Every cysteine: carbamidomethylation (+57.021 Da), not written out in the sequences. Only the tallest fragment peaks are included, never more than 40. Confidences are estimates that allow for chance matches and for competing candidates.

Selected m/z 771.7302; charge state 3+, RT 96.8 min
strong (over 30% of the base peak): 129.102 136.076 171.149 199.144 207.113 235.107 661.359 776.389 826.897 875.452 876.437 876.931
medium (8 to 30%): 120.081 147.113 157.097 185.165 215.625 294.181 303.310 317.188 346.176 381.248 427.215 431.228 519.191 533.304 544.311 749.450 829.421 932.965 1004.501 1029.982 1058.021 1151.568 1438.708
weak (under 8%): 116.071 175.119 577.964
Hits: {"VVYSLVGSNDKFEVDGATGSIR": 0.90}
Mods: none
Formula: C101H161N27O35
Precursor error: +1.7 ppm
Cleavages seen: 10 of 21
Protein match: Protocadherin fat-like protein (M1SUQ8)
Species: Stylophora pistillata
Annotated peaks:
136.08,immonium Y
875.45,y9
171.15,a2
876.93,y17++ isotope
199.14,b2
661.36,y7
776.39,y8
876.44,y17++
129.10,int. VG-CO
1058.02,y20++
1004.50,y10
1438.71,b13
431.23,b4-H2O
1151.57,y11
544.31,b5-H2O
932.97,y18++
157.10,int. VG
120.08,immonium F
533.30,y5
175.12,y1

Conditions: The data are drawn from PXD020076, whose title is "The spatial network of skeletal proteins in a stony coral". organism=Stylophora pistillata. Conditions of this sample: material: skeleton (cleaned skeletal powder); treatment: BS3 cross-linking; extract: EDTA-soluble skeletal organic matrix. Proteolysis: trypsin. MS used: Q Exactive HF.